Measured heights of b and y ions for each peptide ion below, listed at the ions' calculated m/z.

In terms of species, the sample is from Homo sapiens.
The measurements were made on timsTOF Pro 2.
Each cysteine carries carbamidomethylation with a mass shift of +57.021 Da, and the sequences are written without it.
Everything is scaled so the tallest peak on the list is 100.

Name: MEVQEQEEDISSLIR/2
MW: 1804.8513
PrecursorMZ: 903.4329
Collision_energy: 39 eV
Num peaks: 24
261.0904 49 b2
288.2030 42 y2
360.1588 38 b3
401.2871 56 y3
488.2173 21 b4
488.3191 100 y4
575.3511 25 y5
617.2599 59 b5
688.4352 35 y6
745.3185 25 b6
803.4622 72 y7
874.3611 9 b7
932.5048 23 y8
1003.4037 25 b8
1061.5474 25 y9
1118.4307 27 b9
1189.6060 32 y10
1231.5148 5 b10
1318.5468 32 b11
1318.6486 40 y11
1405.5787 27 b12
1446.7070 43 y12
1545.7755 12 y13
1631.7469 5 b14

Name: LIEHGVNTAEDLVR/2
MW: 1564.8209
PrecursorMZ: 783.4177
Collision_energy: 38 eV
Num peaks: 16
356.2180 44 b3
387.2714 29 y3
493.2769 100 b4
502.2984 61 y4
550.2984 89 b5
631.3409 67 y5
649.3668 56 b6
702.3781 53 y6
763.4097 69 b7
803.4258 62 y7
864.4574 39 b8
917.4687 71 y8
1016.5371 40 y9
1073.5586 99 y10
1179.5641 24 b11
1210.6174 36 y11

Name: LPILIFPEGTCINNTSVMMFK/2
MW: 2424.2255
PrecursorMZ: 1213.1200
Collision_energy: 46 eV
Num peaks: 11
324.2282 63 b3
425.2217 89 y3
550.3963 100 b5
556.2622 34 y4
697.4647 53 b6
742.3626 15 y6
957.4532 37 y8
980.5815 29 b9
1071.4962 27 y9
1502.6801 8 y13
1582.8298 28 b14

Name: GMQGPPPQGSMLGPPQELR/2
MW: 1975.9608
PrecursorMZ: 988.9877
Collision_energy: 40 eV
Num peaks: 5
374.1493 90 b4
739.4097 100 y6
909.5153 90 y8
1040.5558 69 y9
1181.5442 96 b12

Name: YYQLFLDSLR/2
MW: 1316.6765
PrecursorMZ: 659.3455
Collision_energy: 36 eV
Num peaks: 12
288.2030 26 y2
327.1339 91 b2
375.2350 69 y3
455.1925 46 b3
490.2620 38 y4
568.2766 51 b4
603.3461 89 y5
715.3450 21 b5
750.4145 100 y6
863.4985 22 y7
991.5571 57 y8
1154.6205 57 y9